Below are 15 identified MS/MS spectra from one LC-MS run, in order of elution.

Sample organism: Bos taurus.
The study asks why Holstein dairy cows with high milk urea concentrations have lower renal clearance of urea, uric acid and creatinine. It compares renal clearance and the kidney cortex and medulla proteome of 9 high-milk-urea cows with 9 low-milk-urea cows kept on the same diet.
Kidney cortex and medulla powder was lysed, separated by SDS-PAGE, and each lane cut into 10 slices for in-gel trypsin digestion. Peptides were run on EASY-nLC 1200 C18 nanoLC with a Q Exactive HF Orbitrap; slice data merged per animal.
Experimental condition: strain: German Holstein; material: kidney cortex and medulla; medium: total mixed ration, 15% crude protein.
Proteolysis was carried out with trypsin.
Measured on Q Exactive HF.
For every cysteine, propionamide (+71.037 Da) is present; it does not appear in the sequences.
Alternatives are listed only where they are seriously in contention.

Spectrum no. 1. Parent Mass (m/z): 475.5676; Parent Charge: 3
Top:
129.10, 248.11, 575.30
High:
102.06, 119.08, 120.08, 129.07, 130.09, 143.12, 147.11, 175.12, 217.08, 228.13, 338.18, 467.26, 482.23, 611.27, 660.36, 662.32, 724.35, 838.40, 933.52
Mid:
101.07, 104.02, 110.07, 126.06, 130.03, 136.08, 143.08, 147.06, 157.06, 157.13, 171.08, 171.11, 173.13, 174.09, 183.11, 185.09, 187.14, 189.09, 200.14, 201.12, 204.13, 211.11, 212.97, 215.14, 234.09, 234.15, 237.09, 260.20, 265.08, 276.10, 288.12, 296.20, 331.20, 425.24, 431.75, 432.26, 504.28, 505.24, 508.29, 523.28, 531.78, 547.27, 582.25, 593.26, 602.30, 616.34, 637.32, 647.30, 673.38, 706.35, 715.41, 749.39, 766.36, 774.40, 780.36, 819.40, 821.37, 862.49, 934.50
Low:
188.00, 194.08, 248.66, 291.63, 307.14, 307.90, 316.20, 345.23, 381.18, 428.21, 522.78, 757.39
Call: TCSEAFVREPSK 0.99
Neutral mass: 1423.681 Da
Interpreted peaks: 147.11 = y1 +K, 234.15 = y2 +S, 331.20 = y3 +P, 616.34 = y5 +RE, 715.41 = y6 +V, 862.49 = y7 +F, 431.75 = y7(2+), 933.52 = y8 +A, 467.26 = y8(2+), 531.78 = y9(2+) +E, 575.30 = y10(2+) +S, 662.32 = y11(2+) +C, 276.10 = b2 +TC, 129.10 = y1-H2O, 130.09 = y1-NH3, 522.78 = y9-H2O(2+), 523.28 = y9-NH3(2+), 248.11 = a2, 288.12 = internal-SEA, 102.06 = imm E, 120.08 = imm F
Probable co-eluting peptide: LNLETM[Oxidation]SK [z=2] - 228.13 = b2, 381.18 = y3, 482.23 = y4, 611.27 = y5, 724.35 = y6, 838.40 = y7

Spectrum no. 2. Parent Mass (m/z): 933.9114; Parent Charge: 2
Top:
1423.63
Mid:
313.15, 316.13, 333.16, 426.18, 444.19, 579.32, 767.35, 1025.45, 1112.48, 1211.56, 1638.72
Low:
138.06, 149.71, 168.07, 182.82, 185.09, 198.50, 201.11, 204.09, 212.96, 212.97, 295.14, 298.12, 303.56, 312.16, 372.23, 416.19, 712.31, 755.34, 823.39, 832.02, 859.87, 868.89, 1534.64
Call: MPSQPDVSSDEDIQYR 0.99
Neutral mass: 1865.808 Da
Interpreted peaks: 579.32 = y4, 823.39 = y6 +ED, 1025.45 = y8 +SD, 1112.48 = y9 +S, 1211.56 = y10 +V, 1423.63 = y12 +PD, 712.31 = y12(2+), 1638.72 = y14 +SQ, 316.13 = b3 +MPS, 444.19 = b4 +Q, 755.34 = b7 +PDV, 767.35 = y13-H2O(2+), 859.87 = y15-NH3(2+), 298.12 = b3-H2O, 426.18 = b4-H2O, 201.11 = a2, 416.19 = a4, 185.09 = internal-PS, 295.14 = internal-PSQ-H2O, 312.16 = internal-PDV, 313.15 = internal-PSQ

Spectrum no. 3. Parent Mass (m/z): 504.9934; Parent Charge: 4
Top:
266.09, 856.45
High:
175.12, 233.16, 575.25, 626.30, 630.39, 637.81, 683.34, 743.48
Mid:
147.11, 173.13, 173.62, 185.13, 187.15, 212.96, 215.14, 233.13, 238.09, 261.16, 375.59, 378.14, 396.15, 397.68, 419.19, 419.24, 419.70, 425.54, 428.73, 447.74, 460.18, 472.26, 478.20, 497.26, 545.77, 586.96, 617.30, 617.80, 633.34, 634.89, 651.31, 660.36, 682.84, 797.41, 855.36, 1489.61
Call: FQSDPPAPSDDSIKIEDR 0.90
Neutral mass: 2015.944 Da
Interpreted peaks: 175.12 = y1 +R, 419.19 = y3 +ED, 660.36 = y5 +KI, 545.77 = y9(2+), 637.81 = y11(2+) +PS, 425.54 = y11(3+), 478.20 = b4, 575.25 = b5 +P, 460.18 = b4-H2O

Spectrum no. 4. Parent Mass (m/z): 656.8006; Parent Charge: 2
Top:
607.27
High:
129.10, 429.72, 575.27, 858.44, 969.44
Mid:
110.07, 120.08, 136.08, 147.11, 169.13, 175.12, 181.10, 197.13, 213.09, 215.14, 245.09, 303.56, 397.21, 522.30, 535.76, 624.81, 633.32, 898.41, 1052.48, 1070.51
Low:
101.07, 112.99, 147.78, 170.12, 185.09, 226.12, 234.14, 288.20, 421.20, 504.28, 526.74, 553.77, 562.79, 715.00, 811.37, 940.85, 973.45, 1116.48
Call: VPM[Oxidation]ASCDFSIR 0.90
Neutral mass: 1311.587 Da
Interpreted peaks: 175.12 = y1 +R, 288.20 = y2 +I, 522.30 = y4 +FS, 811.37 = y6 +CD, 898.41 = y7 +S, 969.44 = y8 +A, 1116.48 = y9 +M[Oxidation], 607.27 = y10(2+) +P, 197.13 = b2 +VP, 1052.48 = y9-CH4SO, 575.27 = y10-CH4SO(2+), 169.13 = a2, 624.81 = parent-CH4SO(2+), 120.08 = imm F

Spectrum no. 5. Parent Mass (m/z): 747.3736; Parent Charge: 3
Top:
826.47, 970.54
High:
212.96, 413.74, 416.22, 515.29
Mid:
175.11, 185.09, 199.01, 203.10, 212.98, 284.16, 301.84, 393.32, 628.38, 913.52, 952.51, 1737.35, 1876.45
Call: TTVTTTM[Oxidation]SSSSGLGSPTIVGSPR 0.90
Neutral mass: 2239.099 Da
Interpreted peaks: 416.22 = y4, 515.29 = y5 +V, 628.38 = y6 +I, 826.47 = y8 +PT, 413.74 = y8(2+), 913.52 = y9 +S, 970.54 = y10 +G, 203.10 = b2 +TT, 952.51 = y10-H2O, 185.09 = b2-H2O, 284.16 = b3-H2O, 175.11 = a2

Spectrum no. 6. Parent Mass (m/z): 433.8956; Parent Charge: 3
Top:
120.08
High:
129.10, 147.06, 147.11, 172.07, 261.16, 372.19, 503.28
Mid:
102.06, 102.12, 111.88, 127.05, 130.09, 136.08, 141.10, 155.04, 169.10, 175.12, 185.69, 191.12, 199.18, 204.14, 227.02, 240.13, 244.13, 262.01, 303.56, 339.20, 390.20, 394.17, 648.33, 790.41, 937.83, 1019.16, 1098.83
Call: GNPAAVCLLENK 0.99
Neutral mass: 1298.665 Da
Interpreted peaks: 147.11 = y1 +K, 261.16 = y2 +N, 390.20 = y3 +E, 503.28 = y4 +L, 790.41 = y6 +CL, 172.07 = b2 +GN, 129.10 = y1-H2O, 130.09 = y1-NH3, 244.13 = y2-NH3, 372.19 = y3-H2O, 155.04 = b2-NH3, 394.17 = b5-NH3, 240.13 = internal-PAA, 339.20 = internal-PAAV, 102.06 = imm E

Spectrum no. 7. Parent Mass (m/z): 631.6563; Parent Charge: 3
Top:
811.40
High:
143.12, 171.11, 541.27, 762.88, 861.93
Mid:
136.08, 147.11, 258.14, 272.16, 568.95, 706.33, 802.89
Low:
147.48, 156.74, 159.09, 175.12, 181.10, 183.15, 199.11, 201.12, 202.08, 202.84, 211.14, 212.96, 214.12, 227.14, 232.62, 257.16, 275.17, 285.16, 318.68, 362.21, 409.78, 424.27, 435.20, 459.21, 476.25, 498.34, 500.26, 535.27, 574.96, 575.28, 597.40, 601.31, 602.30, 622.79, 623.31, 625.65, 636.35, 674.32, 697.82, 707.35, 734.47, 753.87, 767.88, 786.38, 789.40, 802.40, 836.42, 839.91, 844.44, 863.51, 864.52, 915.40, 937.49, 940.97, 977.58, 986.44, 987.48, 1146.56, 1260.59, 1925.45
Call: AVTPLGRPDAEYFNSQK 0.99
Neutral mass: 1891.947 Da
Interpreted peaks: 147.11 = y1 +K, 275.17 = y2 +Q, 362.21 = y3 +S, 476.25 = y4 +N, 623.31 = y5 +F, 786.38 = y6 +Y, 706.33 = y12(2+), 762.88 = y13(2+) +L, 811.40 = y14(2+) +P, 541.27 = y14(3+), 861.93 = y15(2+) +T, 574.96 = y15(3+), 171.11 = b2 +AV, 272.16 = b3 +T, 257.16 = y2-H2O, 258.14 = y2-NH3, 697.82 = y12-NH3(2+), 753.87 = y13-H2O(2+), 802.40 = y14-H2O(2+), 802.89 = y14-NH3(2+), 143.12 = a2, 625.65 = parent-H2O(3+), 181.10 = internal-TP-H2O, 183.15 = internal-PL-CO, 199.11 = internal-TP, 201.12 = internal-VT, 202.08 = internal-NS, 211.14 = internal-PL, 424.27 = internal-PLGR, 636.35 = internal-PLGRPD, 136.08 = imm Y

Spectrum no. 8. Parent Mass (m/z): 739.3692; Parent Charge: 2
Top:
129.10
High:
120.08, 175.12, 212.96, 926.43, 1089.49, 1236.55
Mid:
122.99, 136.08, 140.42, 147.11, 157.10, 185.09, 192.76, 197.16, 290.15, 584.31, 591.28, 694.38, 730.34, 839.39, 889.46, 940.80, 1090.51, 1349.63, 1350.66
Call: KLFYSTFATEDR 0.99
Neutral mass: 1476.724 Da
Interpreted peaks: 175.12 = y1 +R, 290.15 = y2 +D, 591.28 = y5 +ATE, 839.39 = y7 +TF, 926.43 = y8 +S, 1089.49 = y9 +Y, 1236.55 = y10 +F, 1349.63 = y11 +L, 120.08 = imm F, 136.08 = imm Y

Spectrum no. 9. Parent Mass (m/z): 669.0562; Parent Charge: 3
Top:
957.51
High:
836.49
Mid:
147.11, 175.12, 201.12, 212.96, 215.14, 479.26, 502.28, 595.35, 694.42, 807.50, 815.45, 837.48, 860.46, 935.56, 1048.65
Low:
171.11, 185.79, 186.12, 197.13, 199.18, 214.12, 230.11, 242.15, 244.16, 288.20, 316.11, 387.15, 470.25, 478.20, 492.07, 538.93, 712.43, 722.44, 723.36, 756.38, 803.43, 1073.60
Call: AGIPKGVVNVLPGSGSLVGQR 0.90
Neutral mass: 2004.147 Da
Interpreted peaks: 175.12 = y1 +R, 803.43 = y8, 860.46 = y9 +G, 957.51 = y10 +P, 479.26 = y10(2+), 242.15 = b3 +AGI, 722.44 = b8, 836.49 = b9 +N, 935.56 = b10 +V, 1048.65 = b11 +L, 470.25 = y10-H2O(2+), 171.11 = internal-GI, 186.12 = internal-KG, 201.12 = internal-SL, 214.12 = internal-VN, 595.35 = internal-PKGVVN

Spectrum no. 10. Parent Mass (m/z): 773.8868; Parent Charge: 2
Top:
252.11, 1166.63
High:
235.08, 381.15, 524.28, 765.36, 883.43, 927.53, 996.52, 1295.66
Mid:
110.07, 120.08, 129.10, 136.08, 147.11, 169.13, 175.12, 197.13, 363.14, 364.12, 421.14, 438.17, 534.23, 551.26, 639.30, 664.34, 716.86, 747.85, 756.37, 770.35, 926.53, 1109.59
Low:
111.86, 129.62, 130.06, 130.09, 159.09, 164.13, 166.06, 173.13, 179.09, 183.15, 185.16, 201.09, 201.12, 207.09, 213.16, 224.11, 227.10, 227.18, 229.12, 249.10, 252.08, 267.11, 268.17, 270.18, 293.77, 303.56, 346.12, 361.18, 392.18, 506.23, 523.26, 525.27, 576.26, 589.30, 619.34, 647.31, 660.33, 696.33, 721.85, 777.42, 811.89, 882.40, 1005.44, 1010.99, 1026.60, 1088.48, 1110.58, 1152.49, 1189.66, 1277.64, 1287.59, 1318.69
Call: NHEGLLLMDTTFR 0.99
Neutral mass: 1545.759 Da
Interpreted peaks: 175.12 = y1 +R, 524.28 = y4 +TTF, 639.30 = y5 +D, 770.35 = y6 +M, 883.43 = y7 +L, 996.52 = y8 +L, 1109.59 = y9 +L, 1166.63 = y10 +G, 1295.66 = y11 +E, 716.86 = y12(2+) +H, 252.11 = b2 +NH, 381.15 = b3 +E, 438.17 = b4 +G, 551.26 = b5 +L, 664.34 = b6 +L, 777.42 = b7 +L, 1277.64 = y11-H2O, 235.08 = b2-NH3, 363.14 = b3-H2O, 364.12 = b3-NH3, 421.14 = b4-NH3, 534.23 = b5-NH3, 647.31 = b6-NH3, 224.11 = a2, 523.26 = a5, 765.36 = parent-NH3(2+), 227.18 = internal-LL, 249.10 = internal-HE-H2O, 267.11 = internal-HE, 110.07 = imm H, 120.08 = imm F

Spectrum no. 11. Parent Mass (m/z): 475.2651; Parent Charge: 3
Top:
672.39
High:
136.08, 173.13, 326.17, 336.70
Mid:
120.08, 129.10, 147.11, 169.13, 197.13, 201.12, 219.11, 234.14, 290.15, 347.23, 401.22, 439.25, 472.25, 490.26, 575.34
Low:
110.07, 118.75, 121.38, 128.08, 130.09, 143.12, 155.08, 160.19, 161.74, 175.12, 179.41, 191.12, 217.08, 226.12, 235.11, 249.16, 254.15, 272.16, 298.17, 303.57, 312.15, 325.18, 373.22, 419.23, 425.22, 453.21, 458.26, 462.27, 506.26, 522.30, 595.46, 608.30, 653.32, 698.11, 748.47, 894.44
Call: SLAFAYVPVELSK 0.99
Neutral mass: 1422.773 Da
Interpreted peaks: 147.11 = y1 +K, 234.14 = y2 +S, 347.23 = y3 +L, 575.34 = y5 +VE, 672.39 = y6 +P, 336.70 = y6(2+), 201.12 = b2 +SL, 272.16 = b3 +A, 419.23 = b4 +F, 490.26 = b5 +A, 129.10 = y1-H2O, 130.09 = y1-NH3, 458.26 = y4-H2O, 254.15 = b3-H2O, 401.22 = b4-H2O, 472.25 = b5-H2O, 173.13 = a2, 462.27 = a5, 169.13 = internal-VP-CO, 191.12 = internal-AF-CO, 197.13 = internal-VP, 219.11 = internal-AF, 235.11 = internal-AY, 290.15 = internal-AFA, 326.17 = internal-PVE, 439.25 = internal-PVEL, 453.21 = internal-AFAY, 120.08 = imm F, 136.08 = imm Y

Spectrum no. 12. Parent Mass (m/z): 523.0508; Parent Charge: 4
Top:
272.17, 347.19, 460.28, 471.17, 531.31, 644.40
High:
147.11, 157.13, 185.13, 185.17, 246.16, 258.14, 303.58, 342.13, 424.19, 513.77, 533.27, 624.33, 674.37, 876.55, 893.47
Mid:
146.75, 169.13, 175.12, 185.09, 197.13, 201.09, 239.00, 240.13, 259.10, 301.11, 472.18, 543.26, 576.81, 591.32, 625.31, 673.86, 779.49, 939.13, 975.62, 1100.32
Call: DPEEPVLLKEPVVLALAEK 0.99
Neutral mass: 2088.174 Da
Interpreted peaks: 147.11 = y1 +K, 347.19 = y3 +AE, 460.28 = y4 +L, 531.31 = y5 +A, 644.40 = y6 +L, 342.13 = b3 +DPE, 471.17 = b4 +E, 893.47 = b8, 624.33 = b11(2+) +KEP, 673.86 = b12(2+) +V, 258.14 = y2-H2O, 185.09 = a2, 157.13 = internal-LA-CO, 169.13 = internal-PV-CO, 185.13 = internal-LA, 197.13 = internal-PV, 201.09 = internal-AE, 674.37 = b12(2+) iso1

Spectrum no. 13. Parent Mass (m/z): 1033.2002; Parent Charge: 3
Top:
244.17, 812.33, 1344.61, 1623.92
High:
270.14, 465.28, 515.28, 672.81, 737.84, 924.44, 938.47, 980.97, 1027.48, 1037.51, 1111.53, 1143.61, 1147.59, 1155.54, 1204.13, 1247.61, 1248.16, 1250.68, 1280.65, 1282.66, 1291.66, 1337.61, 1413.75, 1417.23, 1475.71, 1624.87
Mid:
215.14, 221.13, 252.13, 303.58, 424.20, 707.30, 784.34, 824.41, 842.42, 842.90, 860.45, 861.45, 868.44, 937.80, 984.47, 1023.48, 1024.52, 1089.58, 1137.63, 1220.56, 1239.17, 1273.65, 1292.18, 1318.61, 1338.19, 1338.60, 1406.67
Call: AQSHDCVPVLSEHPLYILYTSGTTGLPK 0.90
Neutral mass: 3096.579 Da
Interpreted peaks: 244.17 = y2 +PK, 861.45 = y9, 1024.52 = y10 +Y, 1137.63 = y11 +L, 1250.68 = y12 +I, 1413.75 = y13 +Y, 1623.92 = y15 +PL, 1143.61 = y21(2+), 424.20 = b4, 812.33 = b7 +DCV, 1337.61 = b12, 737.84 = b13(2+) +H, 842.90 = b15(2+) +PL, 924.44 = b16(2+) +Y, 980.97 = b17(2+) +I, 1037.51 = b18(2+) +L, 784.34 = a7

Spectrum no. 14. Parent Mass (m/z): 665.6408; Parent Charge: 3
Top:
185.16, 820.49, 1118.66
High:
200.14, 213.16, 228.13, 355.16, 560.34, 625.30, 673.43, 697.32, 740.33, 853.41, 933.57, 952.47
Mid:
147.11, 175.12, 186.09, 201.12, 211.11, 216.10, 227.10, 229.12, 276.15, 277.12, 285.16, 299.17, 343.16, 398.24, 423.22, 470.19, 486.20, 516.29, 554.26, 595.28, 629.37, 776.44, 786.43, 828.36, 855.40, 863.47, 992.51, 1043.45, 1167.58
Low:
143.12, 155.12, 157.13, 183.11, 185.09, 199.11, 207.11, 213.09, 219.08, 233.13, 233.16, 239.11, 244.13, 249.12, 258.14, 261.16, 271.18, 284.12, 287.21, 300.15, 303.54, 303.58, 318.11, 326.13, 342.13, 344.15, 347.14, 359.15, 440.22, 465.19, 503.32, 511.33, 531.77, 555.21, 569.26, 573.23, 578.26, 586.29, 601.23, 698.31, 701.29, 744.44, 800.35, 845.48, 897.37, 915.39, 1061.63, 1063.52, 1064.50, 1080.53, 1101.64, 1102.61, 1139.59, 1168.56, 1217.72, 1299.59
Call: NLDPEQMSQVLDAMFEK 0.90
Neutral mass: 1993.901 Da
Interpreted peaks: 147.11 = y1 +K, 276.15 = y2 +E, 423.22 = y3 +F, 554.26 = y4 +M, 625.30 = y5 +A, 740.33 = y6 +D, 853.41 = y7 +L, 952.47 = y8 +V, 1080.53 = y9 +Q, 1167.58 = y10 +S, 228.13 = b2 +NL, 343.16 = b3 +D, 440.22 = b4 +P, 569.26 = b5 +E, 697.32 = b6 +Q, 828.36 = b7 +M, 915.39 = b8 +S, 1043.45 = b9 +Q, 258.14 = y2-H2O, 1063.52 = y9-NH3, 531.77 = y9-H2O(2+), 211.11 = b2-NH3, 326.13 = b3-NH3, 897.37 = b8-H2O, 200.14 = a2, 300.15 = internal-LDA, 318.11 = internal-DAM, 342.13 = internal-DPE, 347.14 = internal-QMS, 355.16 = internal-PEQ, 470.19 = internal-DPEQ, 486.20 = internal-PEQM, 573.23 = internal-PEQMS, 701.29 = internal-PEQMSQ
Probable co-eluting peptide: THNLEPYFESFINNLR [z=3] - 175.12 = y1, 239.11 = b2, 516.29 = y4, 595.28 = b5, 629.37 = y5, 776.44 = y6, 855.40 = b7, 863.47 = y7, 992.51 = y8, 1139.59 = y9

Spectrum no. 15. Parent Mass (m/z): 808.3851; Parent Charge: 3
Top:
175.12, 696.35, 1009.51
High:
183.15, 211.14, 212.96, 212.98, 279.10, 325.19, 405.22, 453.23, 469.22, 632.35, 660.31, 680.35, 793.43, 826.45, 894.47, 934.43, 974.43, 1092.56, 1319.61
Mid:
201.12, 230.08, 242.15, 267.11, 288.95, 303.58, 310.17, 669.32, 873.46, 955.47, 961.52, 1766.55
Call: YDPINSMLGIYM[Oxidation]DTLNIFMR 0.90
Neutral mass: 2422.133 Da
Interpreted peaks: 175.12 = y1 +R, 453.23 = y3 +FM, 680.35 = y5 +NI, 793.43 = y6 +L, 1009.51 = y8 +DT, 1319.61 = y10 +YM[Oxidation], 660.31 = y10(2+), 279.10 = b2 +YD, 934.43 = b8, 974.43 = b9-NH3, 325.19 = internal-PIN